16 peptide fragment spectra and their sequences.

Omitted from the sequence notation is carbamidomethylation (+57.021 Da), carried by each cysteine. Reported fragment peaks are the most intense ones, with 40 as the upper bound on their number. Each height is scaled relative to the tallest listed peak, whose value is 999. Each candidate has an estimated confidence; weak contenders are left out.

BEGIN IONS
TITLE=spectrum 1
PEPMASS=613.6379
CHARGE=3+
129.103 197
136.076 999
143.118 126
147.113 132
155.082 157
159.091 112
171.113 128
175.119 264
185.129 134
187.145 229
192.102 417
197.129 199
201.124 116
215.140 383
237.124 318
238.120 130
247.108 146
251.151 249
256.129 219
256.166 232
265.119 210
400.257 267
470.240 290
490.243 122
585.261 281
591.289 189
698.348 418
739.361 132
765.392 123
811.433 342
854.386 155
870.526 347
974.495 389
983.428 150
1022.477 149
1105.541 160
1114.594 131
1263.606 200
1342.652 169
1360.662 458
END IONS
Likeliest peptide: YTITPGTMYLLDGHEK (prob. 0.99)
From protein: L-ectoine synthase (ectC, A0ABY3ZAE7)
Residues: 79-94
Taxon: Streptomyces rimosus
Ion assignments: y_1-H2O 129.103; imm. Y 136.076; y_1 147.113; internal PG 155.082; internal TI-CO 187.145; internal TI-H2O 197.129; internal TI 215.140; a_2 237.124; internal TPG-H2O 238.120; b_2-H2O 247.108; internal TPG 256.129; b_2 265.119; y_4 470.240; y_5 585.261; y_6 698.348; y_7 811.433; y_8 974.495; y_9 1105.541; y_11 1263.606; y_12-H2O 1342.652; y_12 1360.662

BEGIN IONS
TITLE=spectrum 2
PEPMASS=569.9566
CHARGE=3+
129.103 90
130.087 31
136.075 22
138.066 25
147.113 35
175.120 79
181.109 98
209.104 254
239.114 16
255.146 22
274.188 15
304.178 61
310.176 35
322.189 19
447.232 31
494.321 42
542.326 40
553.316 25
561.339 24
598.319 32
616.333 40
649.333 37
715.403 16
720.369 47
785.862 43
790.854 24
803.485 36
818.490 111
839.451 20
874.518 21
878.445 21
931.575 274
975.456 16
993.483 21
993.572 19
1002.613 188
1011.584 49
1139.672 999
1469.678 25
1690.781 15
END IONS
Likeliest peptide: KVGTETVDGTATTHYK (prob. 0.90)
From protein: LppX_LprAFG lipoprotein (SRIMR7_37200, A0ABY3ZDB8)
Residues: 178-193
Taxon: Streptomyces rimosus
Ion assignments: y_1-H2O 129.103; y_1-NH3 130.087; imm. Y 136.075; y_1 147.113; y_2 310.176; y_3 447.232; b_6-H2O 598.319; b_6 616.333; y_5 649.333; b_7 715.403; y_6 720.369; y_8 878.445; y_9-H2O 975.456; y_9 993.483

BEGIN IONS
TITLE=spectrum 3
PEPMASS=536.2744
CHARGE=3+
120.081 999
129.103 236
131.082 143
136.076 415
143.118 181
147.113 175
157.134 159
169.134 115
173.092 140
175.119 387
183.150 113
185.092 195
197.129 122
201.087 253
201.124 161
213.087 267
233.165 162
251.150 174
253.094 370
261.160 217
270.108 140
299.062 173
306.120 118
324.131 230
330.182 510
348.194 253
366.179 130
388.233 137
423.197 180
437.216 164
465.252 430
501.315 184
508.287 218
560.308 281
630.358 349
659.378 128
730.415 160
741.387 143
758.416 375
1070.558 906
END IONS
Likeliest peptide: SALFNSGAEAVENAVK (prob. 0.90)
From protein: (S)-3-amino-2-methylpropionate transaminase (gabT, A0ABY3YZA6)
Residues: 126-141
Taxon: Streptomyces rimosus
Ion assignments: imm. F 120.081; y_1-H2O 129.103; a_2 131.082; y_1 147.113; y_5 560.308; y_6 659.378; y_7 730.415

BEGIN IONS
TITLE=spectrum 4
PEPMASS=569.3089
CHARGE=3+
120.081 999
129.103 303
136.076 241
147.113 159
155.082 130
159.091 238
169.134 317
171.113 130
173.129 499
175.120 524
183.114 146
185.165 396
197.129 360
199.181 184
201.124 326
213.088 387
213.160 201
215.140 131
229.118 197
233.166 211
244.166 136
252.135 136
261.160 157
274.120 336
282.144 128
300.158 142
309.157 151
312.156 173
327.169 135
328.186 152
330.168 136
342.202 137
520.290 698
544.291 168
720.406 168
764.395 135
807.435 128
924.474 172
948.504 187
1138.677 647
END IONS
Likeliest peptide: VLDLAAGTGTSSLPFTR (prob. 0.90)
From protein: Demethylmenaquinone methyltransferase (ubiE3, A0ABY3Z3B0)
Residues: 40-56
Taxon: Streptomyces rimosus
Ion assignments: imm. F 120.081; y_1 175.120; a_2 185.165; b_2 213.160; y_4-NH3 2+ 252.135; internal DLA 300.158; b_3 328.186; internal LDL 342.202; y_4 520.290; y_6 720.406; y_7 807.435

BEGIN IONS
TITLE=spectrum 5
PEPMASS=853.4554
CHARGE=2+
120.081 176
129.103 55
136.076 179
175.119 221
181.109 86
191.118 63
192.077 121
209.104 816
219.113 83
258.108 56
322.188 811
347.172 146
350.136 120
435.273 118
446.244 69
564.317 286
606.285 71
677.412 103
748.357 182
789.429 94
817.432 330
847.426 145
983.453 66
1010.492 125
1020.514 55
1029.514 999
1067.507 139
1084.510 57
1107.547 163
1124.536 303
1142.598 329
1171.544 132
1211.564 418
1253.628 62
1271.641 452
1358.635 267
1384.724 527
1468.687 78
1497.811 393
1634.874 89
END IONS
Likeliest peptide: AHLIELPDGTQVWAR (prob. 0.99)
From protein: Trypsin-co-occurring domain-containing protein (SRIMR7_12955, A0ABY3Z0I2)
Residues: 5-19
Taxon: Streptomyces rimosus
Ion assignments: y_1 175.119; a_2 181.109; b_2 209.104; b_3 322.188; b_4 435.273; b_5 564.317; y_7 817.432; y_9 1029.514; y_10 1142.598; y_11-H2O 1253.628; y_11 1271.641; y_12 1384.724; y_13 1497.811; y_14 1634.874

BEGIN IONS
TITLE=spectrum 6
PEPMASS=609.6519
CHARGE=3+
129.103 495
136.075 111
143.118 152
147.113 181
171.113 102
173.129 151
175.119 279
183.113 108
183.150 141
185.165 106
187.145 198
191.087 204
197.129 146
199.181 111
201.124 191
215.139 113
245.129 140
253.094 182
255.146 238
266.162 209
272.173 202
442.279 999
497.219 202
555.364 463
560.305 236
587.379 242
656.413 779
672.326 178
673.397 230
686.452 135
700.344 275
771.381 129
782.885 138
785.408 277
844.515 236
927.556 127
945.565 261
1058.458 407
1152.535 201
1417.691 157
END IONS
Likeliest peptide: TFHTGGVAGDDITLGLPR (prob. 0.90)
From protein: DNA-directed RNA polymerase subunit beta' (rpoC, A0ABY3Z3N9)
Residues: 1008-1025
Taxon: Streptomyces rimosus
Ion assignments: y_1 175.119; y_2-NH3 255.146; y_2 272.173; y_4 442.279; y_5 555.364; y_6 656.413; b_7 700.344; b_8 771.381; b_11 1058.458

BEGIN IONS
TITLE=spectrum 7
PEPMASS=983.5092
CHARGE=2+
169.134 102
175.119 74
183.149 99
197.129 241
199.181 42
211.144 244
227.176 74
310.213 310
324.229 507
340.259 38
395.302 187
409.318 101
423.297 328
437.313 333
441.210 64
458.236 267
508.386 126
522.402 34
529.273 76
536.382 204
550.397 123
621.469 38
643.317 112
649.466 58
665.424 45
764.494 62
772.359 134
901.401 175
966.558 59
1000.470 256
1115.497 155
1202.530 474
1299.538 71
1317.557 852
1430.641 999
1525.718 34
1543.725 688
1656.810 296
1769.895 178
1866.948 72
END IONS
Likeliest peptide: VPLLLLDSDVEENAPGER (prob. 0.99)
From protein: glycogen phosphorylase (malP, A0ABY3YXX4)
Residues: 221-238
Taxon: Streptomyces rimosus
Ion assignments: a_2 169.134; y_1 175.119; internal PL-CO 183.149; b_2 197.129; internal LL-CO 199.181; internal PL 211.144; internal LL 227.176; b_3 310.213; internal PLL 324.229; internal LLL 340.259; a_4 395.302; b_4 423.297; internal PLLL 437.313; y_4-NH3 441.210; y_4 458.236; a_5 508.386; y_5 529.273; b_5 536.382; internal PLLLL 550.397; a_6 621.469; y_6 643.317; b_6 649.466; internal PLLLLD 665.424; b_7 764.494; y_7 772.359; y_8 901.401; b_9 966.558; y_9 1000.470; y_10 1115.497; y_11 1202.530; y_12-H2O 1299.538; y_12 1317.557; y_13 1430.641; y_14-H2O 1525.718; y_14 1543.725; y_15 1656.810; y_16 1769.895; y_17 1866.948

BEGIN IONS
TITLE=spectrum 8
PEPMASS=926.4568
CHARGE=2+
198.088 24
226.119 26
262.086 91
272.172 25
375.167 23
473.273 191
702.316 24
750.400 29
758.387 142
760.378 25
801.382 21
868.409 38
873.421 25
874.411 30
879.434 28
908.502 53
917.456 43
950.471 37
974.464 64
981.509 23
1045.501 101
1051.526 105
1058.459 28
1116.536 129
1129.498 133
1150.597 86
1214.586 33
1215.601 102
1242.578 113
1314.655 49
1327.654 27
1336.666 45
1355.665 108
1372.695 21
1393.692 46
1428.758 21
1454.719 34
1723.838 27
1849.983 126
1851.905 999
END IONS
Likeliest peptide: KGSGEGWVTAEYAMLPR (prob. 0.99)
From protein: Ribonuclease PH (rph, A0ABY3Z7U2)
Residues: 53-69
Taxon: Streptomyces rimosus
Ion assignments: y_2 272.172; b_7 702.316; y_6 750.400; b_8 801.382; y_7 879.434; prec-H2O 2+ 917.456; y_8 950.471; y_9 1051.526; y_10 1150.597; y_11 1336.666; y_12 1393.692; y_16 1723.838; prec 1851.905

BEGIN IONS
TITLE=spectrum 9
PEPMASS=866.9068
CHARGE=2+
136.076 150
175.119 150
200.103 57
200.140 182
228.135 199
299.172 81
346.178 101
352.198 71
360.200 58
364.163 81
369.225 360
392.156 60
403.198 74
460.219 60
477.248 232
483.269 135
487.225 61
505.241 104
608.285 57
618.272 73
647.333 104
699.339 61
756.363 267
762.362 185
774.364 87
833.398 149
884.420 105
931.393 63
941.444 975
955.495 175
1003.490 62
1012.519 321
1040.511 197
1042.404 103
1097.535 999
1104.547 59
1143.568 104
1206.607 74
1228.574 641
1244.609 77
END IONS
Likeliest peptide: GGYGGLMGVGQGSENPPR (prob. 0.99)
From protein: Probable cytosol aminopeptidase (pepA, A0ABY3Z7W7)
Residues: 239-256
Taxon: Streptomyces rimosus
Ion assignments: imm. Y 136.076; y_1 175.119; internal GGL 228.135; y_3-NH3 352.198; a_5 364.163; y_3 369.225; b_5 392.156; a_6 477.248; y_4 483.269; b_6-H2O 487.225; b_6 505.241; b_7-H2O 618.272; y_6 699.339; y_7 756.363; b_9-H2O 774.364; y_8 884.420; y_9 941.444; y_10 1040.511; y_11 1097.535; y_12 1228.574

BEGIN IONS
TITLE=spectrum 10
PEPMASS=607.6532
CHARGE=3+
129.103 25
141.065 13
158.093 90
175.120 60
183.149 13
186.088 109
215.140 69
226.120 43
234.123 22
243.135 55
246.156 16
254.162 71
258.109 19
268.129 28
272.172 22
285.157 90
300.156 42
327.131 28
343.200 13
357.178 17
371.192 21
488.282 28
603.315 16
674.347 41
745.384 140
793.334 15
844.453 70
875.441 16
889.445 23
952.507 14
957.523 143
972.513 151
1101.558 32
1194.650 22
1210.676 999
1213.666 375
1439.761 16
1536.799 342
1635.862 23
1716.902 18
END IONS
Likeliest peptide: NAVPNDPRPPMVTSGLR (prob. 0.90)
From protein: Serine hydroxymethyltransferase (glyA1, A0ABY3YXY0)
Residues: 350-366
Taxon: Streptomyces rimosus
Ion assignments: a_2 158.093; y_1 175.120; b_2 186.088; internal PR 254.162; b_3-NH3 268.129; b_3 285.157; internal PND 327.131; y_9 957.523; y_11 1210.676; y_14 1536.799; y_15 1635.862

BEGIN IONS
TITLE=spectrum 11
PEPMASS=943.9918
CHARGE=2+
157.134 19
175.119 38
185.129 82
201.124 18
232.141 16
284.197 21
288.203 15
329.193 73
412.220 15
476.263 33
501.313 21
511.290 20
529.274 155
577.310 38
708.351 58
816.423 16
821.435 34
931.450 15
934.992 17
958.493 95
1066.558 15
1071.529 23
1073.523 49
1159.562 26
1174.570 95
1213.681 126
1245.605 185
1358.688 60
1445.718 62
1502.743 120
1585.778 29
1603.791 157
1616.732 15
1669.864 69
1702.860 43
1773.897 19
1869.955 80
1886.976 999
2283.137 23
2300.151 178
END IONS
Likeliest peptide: IAVTGSIATDHLMTFPGR (prob. 0.99)
From protein: Adenosine kinase (adoK, A0ABY3Z800)
Residues: 3-20
Taxon: Streptomyces rimosus
Ion assignments: a_2 157.134; y_1 175.119; b_2 185.129; internal VT 201.124; y_2 232.141; b_3 284.197; y_3 329.193; y_4 476.263; b_6-H2O 511.290; y_5 577.310; y_6 708.351; y_7 821.435; prec-H2O 2+ 934.992; y_8 958.493; b_11 1066.558; y_9 1073.523; y_10 1174.570; y_11 1245.605; y_12 1358.688; y_13 1445.718; y_14 1502.743; y_15-H2O 1585.778; y_15 1603.791; y_16 1702.860; y_17 1773.897; prec 1886.976

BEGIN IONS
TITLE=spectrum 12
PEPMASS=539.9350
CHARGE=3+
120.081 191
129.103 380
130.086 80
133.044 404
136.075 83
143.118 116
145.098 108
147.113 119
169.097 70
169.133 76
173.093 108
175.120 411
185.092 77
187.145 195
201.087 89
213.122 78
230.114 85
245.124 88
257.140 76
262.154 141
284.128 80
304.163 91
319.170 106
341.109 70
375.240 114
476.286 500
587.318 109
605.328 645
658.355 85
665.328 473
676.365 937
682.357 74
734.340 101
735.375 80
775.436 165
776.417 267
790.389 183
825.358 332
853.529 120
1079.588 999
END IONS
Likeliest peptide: EGGDKPVCVAETLSR (prob. 0.99)
From protein: Enoyl-CoA hydratase 1 (SRIMR7_32880, A0ABY3Z9X7)
Residues: 136-150
Taxon: Streptomyces rimosus
Ion assignments: imm. C(cam) 133.044; internal AE-CO 173.093; y_1 175.120; internal AE 201.087; y_2-NH3 245.124; y_2 262.154; b_6-NH3 2+ 284.128; b_4-H2O 341.109; y_3 375.240; y_4 476.286; y_5-H2O 587.318; y_5 605.328; y_6-H2O 658.355; b_7-H2O 665.328; y_6 676.365; y_7 775.436; b_8-H2O 825.358

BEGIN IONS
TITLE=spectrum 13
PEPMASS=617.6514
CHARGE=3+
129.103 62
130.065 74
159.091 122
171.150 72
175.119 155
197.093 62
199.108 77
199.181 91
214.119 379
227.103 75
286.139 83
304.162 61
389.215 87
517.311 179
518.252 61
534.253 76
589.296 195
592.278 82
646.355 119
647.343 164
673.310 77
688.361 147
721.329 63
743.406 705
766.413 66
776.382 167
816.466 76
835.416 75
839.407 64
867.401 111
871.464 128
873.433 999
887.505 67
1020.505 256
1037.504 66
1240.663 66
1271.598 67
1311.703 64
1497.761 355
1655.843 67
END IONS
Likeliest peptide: GAFPHDELIGAPEGSVVR (prob. 0.90)
From protein: tRNA (adenine(58)-N(1))-methyltransferase TrmI (trmI, A0ABY3ZB07)
Residues: 45-62
Taxon: Streptomyces rimosus
Ion assignments: y_1 175.119; y_5 517.311; internal PHDEL 592.278; y_6 646.355; y_7 743.406; a_8 839.407; b_8 867.401; y_9 871.464; b_10 1037.504

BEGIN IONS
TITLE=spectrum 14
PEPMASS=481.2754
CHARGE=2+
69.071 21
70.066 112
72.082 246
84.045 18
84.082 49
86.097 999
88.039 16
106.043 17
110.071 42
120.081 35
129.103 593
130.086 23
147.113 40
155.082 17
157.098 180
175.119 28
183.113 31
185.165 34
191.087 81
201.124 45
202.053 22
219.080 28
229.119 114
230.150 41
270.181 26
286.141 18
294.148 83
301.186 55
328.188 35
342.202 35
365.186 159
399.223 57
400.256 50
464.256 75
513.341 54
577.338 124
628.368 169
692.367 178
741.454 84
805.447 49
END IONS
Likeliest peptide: GVIDLVAM(ox)K (prob. 0.99)
From protein: Elongation factor G (fusA1, A0ABY3Z3I9)
Residues: 179-187
Taxon: Streptomyces rimosus
Ion assignments: imm. V 72.082; imm. K-NH3 84.082; imm. L/I 86.097; imm. D 88.039; a_2 129.103; y_1-NH3 130.086; y_1 147.113; b_2 157.098; internal ID-CO 201.124; internal AM(ox) 219.080; internal ID 229.119; y_2-CH4SO 230.150; b_3 270.181; y_2 294.148; y_3-CH4SO 301.186; internal VID 328.188; internal IDL 342.202; y_3 365.186; internal DLVA 399.223; y_4-CH4SO 400.256; y_4 464.256; y_5-CH4SO 513.341; y_5 577.338; y_6-CH4SO 628.368; y_6 692.367; y_7-CH4SO 741.454; y_7 805.447

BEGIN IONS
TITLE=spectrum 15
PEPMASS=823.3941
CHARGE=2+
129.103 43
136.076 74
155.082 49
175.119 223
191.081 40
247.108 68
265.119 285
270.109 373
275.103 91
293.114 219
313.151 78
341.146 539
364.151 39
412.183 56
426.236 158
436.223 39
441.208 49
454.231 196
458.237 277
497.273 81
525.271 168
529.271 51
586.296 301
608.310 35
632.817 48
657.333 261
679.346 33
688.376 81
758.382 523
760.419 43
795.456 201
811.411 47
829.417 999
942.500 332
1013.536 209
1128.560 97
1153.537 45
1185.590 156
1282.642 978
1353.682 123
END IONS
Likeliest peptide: EYAPGDAIATAGAPADR (prob. 0.99)
From protein: Major membrane protein I (mmpI2, A0ABY3YUV1)
Residues: 117-133
Taxon: Streptomyces rimosus
Ion assignments: imm. Y 136.076; internal PG 155.082; y_1 175.119; a_2 265.119; internal PGD 270.109; b_2-H2O 275.103; b_2 293.114; internal APGD 341.146; b_3 364.151; y_4-NH3 441.208; internal PGDAI 454.231; y_4 458.237; internal PGDAIA 525.271; y_5 529.271; y_6 586.296; y_14-H2O 2+ 632.817; y_7 657.333; y_8 758.382; y_9-H2O 811.411; y_9 829.417; y_10 942.500; y_11 1013.536; y_12 1128.560; y_13 1185.590; y_14 1282.642; y_15 1353.682

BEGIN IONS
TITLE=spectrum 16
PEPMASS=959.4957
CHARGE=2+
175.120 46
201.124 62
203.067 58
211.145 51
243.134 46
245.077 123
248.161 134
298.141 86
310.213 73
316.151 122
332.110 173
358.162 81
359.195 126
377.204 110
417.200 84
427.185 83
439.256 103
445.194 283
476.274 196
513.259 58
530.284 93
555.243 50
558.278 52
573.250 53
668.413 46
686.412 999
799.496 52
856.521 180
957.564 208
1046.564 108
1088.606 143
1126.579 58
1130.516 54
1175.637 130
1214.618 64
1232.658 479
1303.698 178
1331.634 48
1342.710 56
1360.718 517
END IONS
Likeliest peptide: LSDELGAGSMTGLPIVETK (prob. 0.99)
From protein: ATP synthase subunit alpha (atpA, A0ABY3Z0A8)
Residues: 316-334
Taxon: Streptomyces rimosus
Ion assignments: b_2 201.124; internal SD 203.067; internal LP 211.145; internal EL 243.134; internal DE 245.077; y_2 248.161; b_3-H2O 298.141; internal PIV 310.213; b_3 316.151; internal SDE 332.110; internal DEL 358.162; y_3-H2O 359.195; y_3 377.204; a_4 417.200; b_4-H2O 427.185; internal PIVE 439.256; b_4 445.194; y_4 476.274; a_5 530.284; b_5 558.278; y_6 686.412; y_7 799.496; y_8 856.521; y_9 957.564; y_10 1088.606; y_11 1175.637; y_12 1232.658; y_13 1303.698; y_14-H2O 1342.710; y_14 1360.718

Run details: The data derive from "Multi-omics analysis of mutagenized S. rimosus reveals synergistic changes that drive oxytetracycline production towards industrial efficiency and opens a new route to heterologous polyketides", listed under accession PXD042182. Species sampled: Streptomyces rimosus subsp. rimosus. Proteolysis was carried out with trypsin. The peptides were measured on Q Exactive HF. Fragment m/z values are singly charged equivalents where a charge could be assigned, and as recorded otherwise.